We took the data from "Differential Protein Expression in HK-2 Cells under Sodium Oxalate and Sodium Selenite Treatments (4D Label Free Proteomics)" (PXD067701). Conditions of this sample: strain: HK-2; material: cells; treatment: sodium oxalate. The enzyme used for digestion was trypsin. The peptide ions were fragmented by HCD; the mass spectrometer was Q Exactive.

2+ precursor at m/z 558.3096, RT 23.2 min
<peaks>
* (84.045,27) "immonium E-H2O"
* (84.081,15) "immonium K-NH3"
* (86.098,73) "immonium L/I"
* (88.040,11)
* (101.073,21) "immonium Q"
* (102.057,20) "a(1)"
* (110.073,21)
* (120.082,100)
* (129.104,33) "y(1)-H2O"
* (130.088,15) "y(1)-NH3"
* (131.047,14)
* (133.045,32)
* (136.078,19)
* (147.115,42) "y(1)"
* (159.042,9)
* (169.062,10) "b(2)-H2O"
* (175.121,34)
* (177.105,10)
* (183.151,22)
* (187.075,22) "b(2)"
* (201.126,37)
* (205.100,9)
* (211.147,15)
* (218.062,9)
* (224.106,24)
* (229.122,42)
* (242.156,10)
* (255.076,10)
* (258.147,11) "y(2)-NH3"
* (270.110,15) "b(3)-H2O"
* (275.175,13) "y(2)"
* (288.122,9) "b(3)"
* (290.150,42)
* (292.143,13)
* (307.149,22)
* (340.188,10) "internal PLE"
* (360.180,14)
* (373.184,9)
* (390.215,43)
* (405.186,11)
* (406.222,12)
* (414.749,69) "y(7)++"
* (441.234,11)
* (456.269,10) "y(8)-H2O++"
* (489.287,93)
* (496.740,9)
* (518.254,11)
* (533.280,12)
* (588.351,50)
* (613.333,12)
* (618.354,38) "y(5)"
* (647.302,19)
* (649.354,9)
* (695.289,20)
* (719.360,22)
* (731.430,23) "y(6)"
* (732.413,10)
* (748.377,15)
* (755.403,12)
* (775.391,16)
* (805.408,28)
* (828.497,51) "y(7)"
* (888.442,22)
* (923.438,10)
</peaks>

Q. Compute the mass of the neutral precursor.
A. Taking the proton mass 1.00728 off the m/z and then multiplying by 2 gives 1114.605 Da.

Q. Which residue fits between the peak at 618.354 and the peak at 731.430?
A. Measured gap 113.076 versus residue mass 113.084: a match to leucine or isoleucine (L/I).

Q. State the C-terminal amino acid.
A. K (lysine).

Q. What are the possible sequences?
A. EGTPLETIQK
Chance of being right: 99%

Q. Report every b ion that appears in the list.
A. b2 and b3.